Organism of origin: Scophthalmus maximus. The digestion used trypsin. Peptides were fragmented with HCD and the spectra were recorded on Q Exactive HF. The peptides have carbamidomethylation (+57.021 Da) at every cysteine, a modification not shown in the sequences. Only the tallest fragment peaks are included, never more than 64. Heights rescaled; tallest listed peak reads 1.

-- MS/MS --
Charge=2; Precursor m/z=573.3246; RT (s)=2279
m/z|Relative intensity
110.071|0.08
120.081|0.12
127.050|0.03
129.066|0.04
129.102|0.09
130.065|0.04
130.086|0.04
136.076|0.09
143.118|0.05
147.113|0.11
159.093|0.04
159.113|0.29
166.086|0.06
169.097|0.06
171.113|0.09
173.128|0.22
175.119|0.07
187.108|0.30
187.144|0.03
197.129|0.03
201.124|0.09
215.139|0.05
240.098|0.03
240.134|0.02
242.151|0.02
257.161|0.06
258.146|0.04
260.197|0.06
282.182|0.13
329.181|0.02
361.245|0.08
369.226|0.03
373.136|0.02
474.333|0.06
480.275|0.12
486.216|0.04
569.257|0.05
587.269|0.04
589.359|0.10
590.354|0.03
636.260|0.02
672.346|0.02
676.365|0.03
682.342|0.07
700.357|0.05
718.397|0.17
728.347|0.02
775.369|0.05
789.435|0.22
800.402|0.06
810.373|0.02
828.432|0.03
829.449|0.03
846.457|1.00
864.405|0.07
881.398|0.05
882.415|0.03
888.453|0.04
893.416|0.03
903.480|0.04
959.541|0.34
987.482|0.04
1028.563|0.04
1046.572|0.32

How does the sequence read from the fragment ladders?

Neutral precursor mass: 1144.635 Da, from m/z 573.3246 at charge 2+.

y ions, from the C-terminus, starting at water plus a proton (19.018):
y1 147.113: +128.095 = K
y2 260.197: +113.084 = L/I
y3 361.245: +101.048 = T
y4 474.333: +113.088 = L/I
y5 589.359: +115.026 = D
y6 718.397: +129.038 = E
y7 789.435: +71.038 = A
y8 846.457: +57.022 = G
y9 959.541: +113.084 = L/I
y10 1046.572: +87.031 = S
What remains between the final y ion and the whole peptide (MH+)? 99.07 = V

The sequence assigned to this spectrum is VSLGAEDLTIK, and its computed mass is 1144.634 Da. The mass differences alone cannot distinguish L from I.

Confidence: almost certain, 99%
Assigned peaks:
147.113  y1
260.197  y2
361.245  y3
474.333  y4
589.359  y5
718.397  y6
789.435  y7
846.457  y8
959.541  y9
480.275  y9++
1046.572  y10
187.108  b2
129.102  y1-H2O
130.086  y1-NH3
1028.563  y10-H2O
169.097  b2-H2O
282.182  b3-H2O
159.113  a2
129.066  internal-GA
143.118  internal-LG-CO
171.113  internal-LG
173.128  internal-SL-CO
187.144  internal-LT-CO
197.129  internal-LT-H2O
201.124  internal-SL
215.139  internal-LT
240.134  internal-SLG-H2O
242.151  internal-LGA
258.146  internal-SLG
329.181  internal-SLGA
373.136  internal-GAED